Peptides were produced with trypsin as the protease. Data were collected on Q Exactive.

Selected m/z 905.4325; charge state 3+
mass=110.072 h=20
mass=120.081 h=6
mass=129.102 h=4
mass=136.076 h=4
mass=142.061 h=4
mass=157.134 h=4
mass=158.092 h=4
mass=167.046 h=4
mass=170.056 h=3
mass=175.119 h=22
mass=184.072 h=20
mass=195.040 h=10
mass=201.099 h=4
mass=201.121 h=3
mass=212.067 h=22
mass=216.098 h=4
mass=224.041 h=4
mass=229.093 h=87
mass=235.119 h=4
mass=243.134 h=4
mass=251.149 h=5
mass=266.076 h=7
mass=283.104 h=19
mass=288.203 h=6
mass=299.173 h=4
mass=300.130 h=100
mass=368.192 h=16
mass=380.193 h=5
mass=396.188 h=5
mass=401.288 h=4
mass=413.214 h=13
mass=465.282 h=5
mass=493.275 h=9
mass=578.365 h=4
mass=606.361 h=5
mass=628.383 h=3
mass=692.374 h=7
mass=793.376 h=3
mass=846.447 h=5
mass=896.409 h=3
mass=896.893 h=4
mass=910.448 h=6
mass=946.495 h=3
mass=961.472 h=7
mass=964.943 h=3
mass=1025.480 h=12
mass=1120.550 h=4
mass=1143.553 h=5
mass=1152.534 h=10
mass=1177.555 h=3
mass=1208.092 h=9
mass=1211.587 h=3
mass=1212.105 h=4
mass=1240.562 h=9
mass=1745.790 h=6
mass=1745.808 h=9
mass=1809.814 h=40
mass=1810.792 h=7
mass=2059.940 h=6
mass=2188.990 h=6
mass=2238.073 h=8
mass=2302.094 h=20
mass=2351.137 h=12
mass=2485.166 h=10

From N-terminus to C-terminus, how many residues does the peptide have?
Its length is 25 residues.

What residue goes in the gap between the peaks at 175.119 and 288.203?
The difference is 113.084, which corresponds to leucine or isoleucine (L/I), residue mass 113.084.

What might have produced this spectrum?
NNAILELHPGAGGTESQDW[Dioxidation]GSM[Oxidation]LLR [90%]

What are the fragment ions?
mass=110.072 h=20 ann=H immonium
mass=120.081 h=6 ann=none
mass=129.102 h=4 ann=none
mass=136.076 h=4 ann=none
mass=142.061 h=4 ann=none
mass=157.134 h=4 ann=none
mass=158.092 h=4 ann=y1-NH3
mass=167.046 h=4 ann=none
mass=170.056 h=3 ann=none
mass=175.119 h=22 ann=y1
mass=184.072 h=20 ann=none
mass=195.040 h=10 ann=none
mass=201.099 h=4 ann=a2
mass=201.121 h=3 ann=none
mass=212.067 h=22 ann=b2-NH3
mass=216.098 h=4 ann=int(SQ)
mass=224.041 h=4 ann=none
mass=229.093 h=87 ann=b2
mass=235.119 h=4 ann=int(HP)
mass=243.134 h=4 ann=int(LE)
mass=251.149 h=5 ann=int(LH)
mass=266.076 h=7 ann=none
mass=283.104 h=19 ann=b3-NH3
mass=288.203 h=6 ann=y2
mass=299.173 h=4 ann=int(NAI)
mass=300.130 h=100 ann=b3
mass=368.192 h=16 ann=none
mass=380.193 h=5 ann=int(ELH)
mass=396.188 h=5 ann=b4-NH3
mass=401.288 h=4 ann=y3
mass=413.214 h=13 ann=b4
mass=465.282 h=5 ann=none
mass=493.275 h=9 ann=int(LELH)
mass=578.365 h=4 ann=none
mass=606.361 h=5 ann=none
mass=628.383 h=3 ann=y6-CH4SO
mass=692.374 h=7 ann=y6
mass=793.376 h=3 ann=none
mass=846.447 h=5 ann=y7-CH4SO
mass=896.409 h=3 ann=y17-H2O^2
mass=896.893 h=4 ann=y17-NH3^2
mass=910.448 h=6 ann=y7
mass=946.495 h=3 ann=none
mass=961.472 h=7 ann=y8-CH4SO
mass=964.943 h=3 ann=y18-H2O^2
mass=1025.480 h=12 ann=y8
mass=1120.550 h=4 ann=none
mass=1143.553 h=5 ann=none
mass=1152.534 h=10 ann=none
mass=1177.555 h=3 ann=none
mass=1208.092 h=9 ann=y22^2
mass=1211.587 h=3 ann=none
mass=1212.105 h=4 ann=none
mass=1240.562 h=9 ann=y10
mass=1745.790 h=6 ann=none
mass=1745.808 h=9 ann=y17-CH4SO
mass=1809.814 h=40 ann=y17
mass=1810.792 h=7 ann=none
mass=2059.940 h=6 ann=y19
mass=2188.990 h=6 ann=y20
mass=2238.073 h=8 ann=y21-CH4SO
mass=2302.094 h=20 ann=y21
mass=2351.137 h=12 ann=none
mass=2485.166 h=10 ann=none

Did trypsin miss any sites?
Count: 0.

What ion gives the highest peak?
What appears at m/z 300.130 is b3, namely the first 3 residues (NNA), charge 1+.

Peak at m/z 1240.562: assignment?
Peak m/z 1240.562 -> y10: the last 10 residues (SQDWGSMLLR), charge 1+.